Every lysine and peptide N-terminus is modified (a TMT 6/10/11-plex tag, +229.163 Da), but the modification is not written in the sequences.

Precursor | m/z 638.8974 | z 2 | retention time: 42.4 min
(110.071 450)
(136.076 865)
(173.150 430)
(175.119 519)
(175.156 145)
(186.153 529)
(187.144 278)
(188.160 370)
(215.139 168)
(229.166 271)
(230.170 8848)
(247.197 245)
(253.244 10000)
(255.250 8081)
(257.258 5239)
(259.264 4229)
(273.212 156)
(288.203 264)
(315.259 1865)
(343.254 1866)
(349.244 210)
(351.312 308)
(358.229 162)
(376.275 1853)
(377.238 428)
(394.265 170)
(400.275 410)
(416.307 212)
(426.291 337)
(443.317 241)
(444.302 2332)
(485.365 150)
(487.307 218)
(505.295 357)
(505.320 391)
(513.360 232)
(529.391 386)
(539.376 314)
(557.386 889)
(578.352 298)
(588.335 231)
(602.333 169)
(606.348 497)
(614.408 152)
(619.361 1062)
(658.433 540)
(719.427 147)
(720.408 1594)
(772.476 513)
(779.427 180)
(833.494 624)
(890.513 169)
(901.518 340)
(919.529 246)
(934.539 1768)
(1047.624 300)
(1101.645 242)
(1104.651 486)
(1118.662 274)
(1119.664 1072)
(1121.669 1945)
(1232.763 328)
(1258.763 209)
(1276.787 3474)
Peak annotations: cleaved tag 230.170, a1 315.259, b1 343.254, y1 376.275, a2 416.307, b2-H2O 426.291, b2 444.302, y2-H2O 487.307, y2 505.320, a3 529.391, b3-H2O 539.376, b3 557.386, y3-NH3 602.333, y3 619.361, b4 658.433, y4 720.408, b5 772.476, y5 833.494, b6 901.518, y6 934.539, precursor 1276.787
Match: ITITNEK
Assignment confidence: 0.99
Intensity explained: 42% | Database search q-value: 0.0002 | Precursor neutral mass: 1275.780 Da | Order not shown by the fragments: none

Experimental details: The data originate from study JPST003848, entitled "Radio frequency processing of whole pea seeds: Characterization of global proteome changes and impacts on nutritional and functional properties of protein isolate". In terms of species, the sample is from Lathyrus oleraceus subsp. oleraceus. Experimental condition: material: seed protein isolate. Protease: trypsin. Measured on Q Exactive.